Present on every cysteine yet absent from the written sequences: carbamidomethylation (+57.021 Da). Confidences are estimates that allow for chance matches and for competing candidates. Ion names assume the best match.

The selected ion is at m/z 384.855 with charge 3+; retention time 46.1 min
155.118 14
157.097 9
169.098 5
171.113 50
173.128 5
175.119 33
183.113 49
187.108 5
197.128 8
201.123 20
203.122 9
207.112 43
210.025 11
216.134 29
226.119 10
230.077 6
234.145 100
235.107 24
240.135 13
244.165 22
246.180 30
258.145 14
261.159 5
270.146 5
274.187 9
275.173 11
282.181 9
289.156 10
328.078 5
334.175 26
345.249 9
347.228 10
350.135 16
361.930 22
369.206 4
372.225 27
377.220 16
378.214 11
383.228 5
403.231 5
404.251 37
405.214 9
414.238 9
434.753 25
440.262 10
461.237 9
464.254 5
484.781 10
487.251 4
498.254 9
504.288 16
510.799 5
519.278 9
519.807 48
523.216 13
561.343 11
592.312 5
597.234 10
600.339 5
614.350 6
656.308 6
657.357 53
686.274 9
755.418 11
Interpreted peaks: 171.11 b2 | 216.13 y2-H2O | 234.15 y2 | 240.14 GIS-H2O internal | 258.15 GIS internal | 334.18 b3 | 347.23 y3 | 350.14 YAD internal | 377.22 a4 | 404.25 y4 | 405.21 b4 | 519.28 y5
Candidate sequences:
* VAYADNDGISK (firm)
Molecular formula: C49H77N13O19 | Monoisotopic mass: 1151.5459 Da | Intensity explained: 31% | Bond coverage: 7 of 10 | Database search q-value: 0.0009 | Taxon: Ruegeria pomeroyi | Order not fixed by the main ion series: V1-A2, D5-N6, S10-K11

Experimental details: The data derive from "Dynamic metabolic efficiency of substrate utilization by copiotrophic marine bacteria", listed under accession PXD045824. The study covers Alteromonas macleodii and Ruegeria pomeroyi DSS-3. The protease here was trypsin. The peptides were measured on Orbitrap Fusion.